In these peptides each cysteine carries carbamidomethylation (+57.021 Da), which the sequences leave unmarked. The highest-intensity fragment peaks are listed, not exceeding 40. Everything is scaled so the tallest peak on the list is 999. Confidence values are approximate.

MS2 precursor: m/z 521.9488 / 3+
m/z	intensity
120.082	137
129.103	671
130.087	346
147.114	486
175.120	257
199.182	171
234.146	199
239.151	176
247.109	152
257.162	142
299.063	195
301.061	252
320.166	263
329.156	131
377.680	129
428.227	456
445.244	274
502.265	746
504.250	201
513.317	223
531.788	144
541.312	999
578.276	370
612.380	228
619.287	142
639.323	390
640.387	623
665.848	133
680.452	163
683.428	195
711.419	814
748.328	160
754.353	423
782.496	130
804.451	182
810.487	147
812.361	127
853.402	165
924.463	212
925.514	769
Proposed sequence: GRDVIVAVDHGPNSK
Match probability: 0.99
Matched intensity: 73%
Bond coverage: 11 of 14
Order not fixed by the main ion series: G1-D3, P12-N13
Marked peaks:
b5 541.312
b7 711.419
b9 925.514
y5 502.265
y1-H2O 129.103
b6 640.387
y1 147.114
b4 428.227
y7 754.353
y6 639.323
y1-NH3 130.087
y4 445.244
y6 2+ 320.166
a5 513.317
y9 924.463
y2 234.146
a7 683.428
b8 810.487
b10 2+ 531.788
b13 2+ 665.848
b3 329.156
a8 782.496
y7 2+ 377.680

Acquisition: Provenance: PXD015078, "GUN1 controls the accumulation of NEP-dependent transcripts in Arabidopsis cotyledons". The sample material stems from Arabidopsis thaliana. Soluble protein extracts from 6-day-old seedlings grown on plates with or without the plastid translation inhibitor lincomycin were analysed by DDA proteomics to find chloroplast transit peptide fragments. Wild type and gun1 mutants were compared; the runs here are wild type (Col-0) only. Conditions of this sample: strain: Col-0; genotype: wild type; material: seedlings (cotyledons); treatment: lincomycin; time: 6 days after sowing; extract: soluble protein fraction. The digest was prepared with trypsin. The experiment used Q Exactive as its mass spectrometer.